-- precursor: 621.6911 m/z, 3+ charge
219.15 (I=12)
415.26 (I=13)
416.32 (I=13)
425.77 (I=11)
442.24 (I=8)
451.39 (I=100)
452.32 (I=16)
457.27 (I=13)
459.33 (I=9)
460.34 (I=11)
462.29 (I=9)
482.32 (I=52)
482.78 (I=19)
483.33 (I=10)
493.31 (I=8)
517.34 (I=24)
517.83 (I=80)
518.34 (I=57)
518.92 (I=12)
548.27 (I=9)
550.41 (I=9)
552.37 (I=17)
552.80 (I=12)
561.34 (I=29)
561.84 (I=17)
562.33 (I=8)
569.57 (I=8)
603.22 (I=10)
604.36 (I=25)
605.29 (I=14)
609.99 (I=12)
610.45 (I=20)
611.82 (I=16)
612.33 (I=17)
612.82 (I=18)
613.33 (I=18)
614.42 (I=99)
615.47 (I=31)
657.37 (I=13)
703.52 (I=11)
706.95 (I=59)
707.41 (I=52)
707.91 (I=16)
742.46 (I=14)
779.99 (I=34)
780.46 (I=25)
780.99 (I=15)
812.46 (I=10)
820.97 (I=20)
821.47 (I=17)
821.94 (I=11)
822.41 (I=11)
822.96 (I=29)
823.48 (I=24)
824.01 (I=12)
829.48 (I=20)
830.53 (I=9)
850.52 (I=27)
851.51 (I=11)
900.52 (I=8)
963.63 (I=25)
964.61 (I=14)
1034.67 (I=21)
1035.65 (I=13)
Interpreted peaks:
| m/z | ion |
|---|---|
| 451.39 | y_1+ +K(itraq8) |
| 614.42 | y_2+ +Y |
| 742.46 | y_3+ +Q |
| 829.48 | y_4+ +S |
| 415.26 | y_4++ |
| 900.52 | y_5+ +A |
| 703.52 | b_4+ |
| 850.52 | b_5+ +F |
| 425.77 | b_5++ |
| 963.63 | b_6+ +L |
| 482.32 | b_6++ |
| 1034.67 | b_7+ +A |
| 517.83 | b_7++ |
| 561.34 | b_8++ +S |
| 706.95 | b_10++ +QY |
| 812.46 | y_4-NH3+ |
| 552.37 | b_8-H2O++ |
| 452.32 | y_1+ isotope |
| 615.47 | y_2+ isotope |
| 830.53 | y_4+ isotope |
| 851.51 | b_5+ isotope |
| 964.61 | b_6+ isotope |
| 1035.65 | b_7+ isotope |
Suggested sequence: (itraq8)-VADIFLASQYK(itraq8)
Match confidence: 0.99
Modified residues: an iTRAQ 8-plex tag on the N-terminus and an iTRAQ 8-plex tag on K11
Molecular formula: C73[13C]14H139N19[15N]2O23
Mass error: -13.3 ppm
Explained intensity: 50%
Bonds covered: 7 of 10
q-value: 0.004
Stretches of unproven order: V1-I4

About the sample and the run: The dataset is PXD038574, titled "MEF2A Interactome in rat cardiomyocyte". The sample was sourced from Rattus norvegicus. The sample: strain: Sprague Dawley; material: primary neonatal cardiomyocytes; treatment: anti-Flag immunoprecipitation; medium: DMEM/F12 with 10% fetal bovine serum; mixed conditions: 3 Flag-MEF2A transfected and 3 non-transfected control IPs. Proteins were subjected to digestion with trypsin. Which instrument and fragmentation? Orbitrap Fusion and CID. MS2 resolution: low (0.5 m/z tolerance).